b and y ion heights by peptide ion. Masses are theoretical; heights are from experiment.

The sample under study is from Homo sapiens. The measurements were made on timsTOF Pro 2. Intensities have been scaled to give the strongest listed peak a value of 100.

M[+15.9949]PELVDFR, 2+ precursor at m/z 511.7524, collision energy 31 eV
322.187=100 y2+
374.138=94 b3+
437.214=62 y3+
536.283=48 y4+
649.367=51 y5+
701.317=52 b6+
778.409=62 y6+
875.462=61 y7+

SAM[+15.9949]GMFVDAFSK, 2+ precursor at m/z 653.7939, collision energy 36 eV
234.145=57 y2+
452.250=90 y4+
567.277=93 y5+
666.346=100 y6+
813.414=58 y7+
944.455=71 y8+
1001.476=82 y9+
1148.511=24 y10+

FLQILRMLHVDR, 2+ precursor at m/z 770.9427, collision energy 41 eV
389.214=100 y3+
770.398=75 y6+
771.488=57 b6+
1152.667=96 y9+
1152.671=100 b9+

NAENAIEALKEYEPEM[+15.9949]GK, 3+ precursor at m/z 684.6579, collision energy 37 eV
315.130=100 b3+
351.170=41 y3+
480.212=89 y4+
500.210=78 b5+
563.758=84 y9++
577.265=93 y5+
620.300=71 y10++
655.818=69 y11++
706.308=65 y6+
720.340=56 y12++
776.882=65 y13++
812.400=39 y14++
869.371=62 y7+
869.422=60 y15++
924.920=87 b16++
926.458=60 b9+
933.943=58 y16++
953.430=32 b17++
969.462=84 y17++
998.414=35 y8+
1126.509=42 y9+
1239.593=39 y10+
1310.630=31 y11+

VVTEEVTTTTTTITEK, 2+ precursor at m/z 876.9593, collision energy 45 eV
199.144=100 b2+
300.192=36 b3+
377.203=34 y3+
429.234=50 b4+
490.287=50 y4+
558.277=41 b5+
591.335=51 y5+
657.345=54 b6+
692.383=56 y6+
758.393=16 b7+
793.430=19 y7+
859.441=30 b8+
894.478=40 y8+
960.488=10 b9+
995.526=51 y9+
1061.536=32 b10+
1096.573=48 y10+
1195.642=48 y11+
1324.684=46 y12+
1453.727=21 y13+
1554.775=30 y14+

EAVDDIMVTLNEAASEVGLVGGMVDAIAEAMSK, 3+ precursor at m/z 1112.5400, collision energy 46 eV
201.087=81 b2+
636.302=54 y6+
873.402=67 b8+
974.450=10 b9+
1034.519=100 y10+
1087.534=60 b10+
1279.602=58 y13+
1330.620=10 b12+
1378.671=28 y14+
1491.755=67 y15+

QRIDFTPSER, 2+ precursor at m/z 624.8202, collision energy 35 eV
488.246=68 y4+
513.278=77 b4+
589.294=40 y5+
660.346=88 b5+
736.362=29 y6+
761.394=77 b6+
964.473=44 y8+
1074.521=100 b9+

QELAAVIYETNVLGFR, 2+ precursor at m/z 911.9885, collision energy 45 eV
258.108=93 b2+
371.193=53 b3+
379.209=100 y3+
442.230=34 b4+
492.293=17 y4+
513.267=76 b5+
591.361=39 y5+
612.335=32 b6+
705.404=28 y6+
725.419=50 b7+
806.452=66 y7+
888.483=40 b8+
935.495=79 y8+
1017.525=45 b9+
1098.558=78 y9+
1211.642=41 y10+
1310.710=24 y11+
1331.684=49 b12+
1381.747=51 y12+
1452.785=36 y13+
1648.858=17 b15+